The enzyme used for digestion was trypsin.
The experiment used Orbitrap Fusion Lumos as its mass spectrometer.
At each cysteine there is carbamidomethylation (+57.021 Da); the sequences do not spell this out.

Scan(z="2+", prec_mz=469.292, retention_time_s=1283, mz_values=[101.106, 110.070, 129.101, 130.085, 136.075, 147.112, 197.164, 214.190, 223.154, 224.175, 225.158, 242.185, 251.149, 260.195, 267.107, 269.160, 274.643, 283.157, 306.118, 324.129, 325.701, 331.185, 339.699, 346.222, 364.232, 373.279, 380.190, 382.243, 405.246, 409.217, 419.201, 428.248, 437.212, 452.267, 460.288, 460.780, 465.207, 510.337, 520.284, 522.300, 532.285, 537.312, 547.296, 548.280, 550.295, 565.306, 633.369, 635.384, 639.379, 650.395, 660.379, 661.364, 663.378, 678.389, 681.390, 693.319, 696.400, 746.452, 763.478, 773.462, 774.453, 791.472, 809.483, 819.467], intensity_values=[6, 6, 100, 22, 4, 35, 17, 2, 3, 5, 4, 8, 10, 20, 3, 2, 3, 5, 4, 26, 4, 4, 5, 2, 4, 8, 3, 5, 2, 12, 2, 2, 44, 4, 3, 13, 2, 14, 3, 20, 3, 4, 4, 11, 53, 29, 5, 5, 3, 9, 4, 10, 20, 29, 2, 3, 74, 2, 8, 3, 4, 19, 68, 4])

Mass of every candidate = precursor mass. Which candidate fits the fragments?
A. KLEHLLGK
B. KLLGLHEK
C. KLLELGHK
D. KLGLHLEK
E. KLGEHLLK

E
Matching the b and y ions to the spectrum gives 6 for A, 6 for B, 6 for C, 7 for D and 15 for E.

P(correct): 0.99
Interpreted peaks: y1-H2O at 129.101, y6 at 696.400, y7 at 809.483, int(LGEH) at 437.212, y1 at 147.112, b6 at 678.389, b5 at 565.306, int(GEH) at 324.129, y1-NH3 at 130.085, y2 at 260.195, b7 at 791.472, y4 at 510.337, precursor-NH3^2+ at 460.780, b5-NH3 at 548.280, b6-NH3 at 661.364, int(HL) at 251.149, a6 at 650.395, y3 at 373.279, b2 at 242.185, a7 at 763.478, a1 at 101.106, H immonium at 110.070, b2-H2O at 224.175, b5^2+ at 283.157, b6^2+ at 339.699, b2-NH3 at 225.158, b6-H2O at 660.379, b6-NH3^2+ at 331.185, int(HLL) at 364.232, a5 at 537.312, b5-H2O at 547.296, int(GEH-H2O) at 306.118, b7-NH3 at 774.453, int(EHL) at 380.190, int(EH) at 267.107, y5 at 639.379, int(HL-CO) at 223.154, b7-H2O at 773.462, precursor-H2O^2+ at 460.288, b5-NH3^2+ at 274.643, b4 at 428.248, y7^2+ at 405.246, a2 at 214.190